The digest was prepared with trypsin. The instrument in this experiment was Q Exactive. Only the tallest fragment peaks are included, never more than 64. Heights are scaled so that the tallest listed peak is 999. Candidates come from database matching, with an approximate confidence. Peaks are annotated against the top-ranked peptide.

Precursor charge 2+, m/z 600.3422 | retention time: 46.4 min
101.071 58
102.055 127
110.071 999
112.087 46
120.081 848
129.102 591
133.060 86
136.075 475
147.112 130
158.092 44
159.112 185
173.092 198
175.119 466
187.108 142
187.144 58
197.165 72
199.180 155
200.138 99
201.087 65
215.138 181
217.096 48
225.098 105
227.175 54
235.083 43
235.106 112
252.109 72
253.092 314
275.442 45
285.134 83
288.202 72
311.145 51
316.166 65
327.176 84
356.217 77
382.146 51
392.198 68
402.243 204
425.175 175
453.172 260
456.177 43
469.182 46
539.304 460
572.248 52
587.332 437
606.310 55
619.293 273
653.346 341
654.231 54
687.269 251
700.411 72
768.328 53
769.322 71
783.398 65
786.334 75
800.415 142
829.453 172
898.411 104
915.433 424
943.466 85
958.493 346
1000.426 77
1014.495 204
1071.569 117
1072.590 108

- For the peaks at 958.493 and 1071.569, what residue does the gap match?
  The difference is 113.076, which corresponds to leucine or isoleucine (L/I), residue mass 113.084.

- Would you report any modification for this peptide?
  No.

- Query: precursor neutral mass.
  The value is 1198.670 Da, the product of (m/z − 1.00728) and 2.

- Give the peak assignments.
  175.119: y1
587.332: y5
700.411: y6
829.453: y7
958.493: y8
1071.569: y9
158.092: y1-NH3
316.166: internal PAF
102.055: immonium E
112.087: immonium R-NH3
120.081: immonium F

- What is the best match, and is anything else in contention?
  KLEEIPAFPR (confident)

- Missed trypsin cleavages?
  The peptide has 1, after K1.